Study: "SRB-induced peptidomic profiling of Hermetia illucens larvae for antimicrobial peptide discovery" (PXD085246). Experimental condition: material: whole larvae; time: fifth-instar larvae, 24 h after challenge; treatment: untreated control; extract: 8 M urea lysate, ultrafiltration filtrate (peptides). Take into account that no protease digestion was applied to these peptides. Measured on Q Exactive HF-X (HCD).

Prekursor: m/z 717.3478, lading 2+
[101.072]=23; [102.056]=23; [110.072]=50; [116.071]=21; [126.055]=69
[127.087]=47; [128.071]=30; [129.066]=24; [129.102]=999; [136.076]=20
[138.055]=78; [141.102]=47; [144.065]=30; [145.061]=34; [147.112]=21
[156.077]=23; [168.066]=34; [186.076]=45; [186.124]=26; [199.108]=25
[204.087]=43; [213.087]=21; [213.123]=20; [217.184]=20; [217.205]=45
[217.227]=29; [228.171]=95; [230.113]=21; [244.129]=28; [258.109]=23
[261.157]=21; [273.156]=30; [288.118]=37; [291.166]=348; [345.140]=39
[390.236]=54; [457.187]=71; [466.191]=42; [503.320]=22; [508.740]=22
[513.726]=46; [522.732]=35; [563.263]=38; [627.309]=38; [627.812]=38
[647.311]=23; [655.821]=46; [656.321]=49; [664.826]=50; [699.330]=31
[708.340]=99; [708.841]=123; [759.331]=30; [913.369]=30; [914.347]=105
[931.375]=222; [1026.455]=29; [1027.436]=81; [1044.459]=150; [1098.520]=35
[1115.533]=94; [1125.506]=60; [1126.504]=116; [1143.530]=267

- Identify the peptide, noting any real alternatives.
  1. QEETRDGDIVKGS (0.99)

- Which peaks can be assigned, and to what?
  291.166 y3 +KGS
390.236 y4 +V
503.320 y5 +I
258.109 b2 +QE
759.331 b6
931.375 b8 +GD
466.191 b8 2+
1044.459 b9 +I
522.732 b9 2+
1143.530 b10 +V
664.826 b12 2+ +KG
145.061 y2-H2O
273.156 y3-H2O
913.369 b8-H2O
914.347 b8-NH3
457.187 b8-H2O 2+
1026.455 b9-H2O
1027.436 b9-NH3
513.726 b9-H2O 2+
1126.504 b10-NH3
563.263 b10-H2O 2+
627.309 b11-H2O 2+
655.821 b12-H2O 2+
101.072 a1
230.113 a2
1115.533 a10
708.340 precursor-H2O 2+
708.841 precursor-NH3 2+
186.124 internal-KG
228.171 internal-VK
102.056 immonium E
627.812 b11-H2O 2+ isotope
656.321 b12-H2O 2+ isotope

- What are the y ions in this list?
  y3, y4 and y5.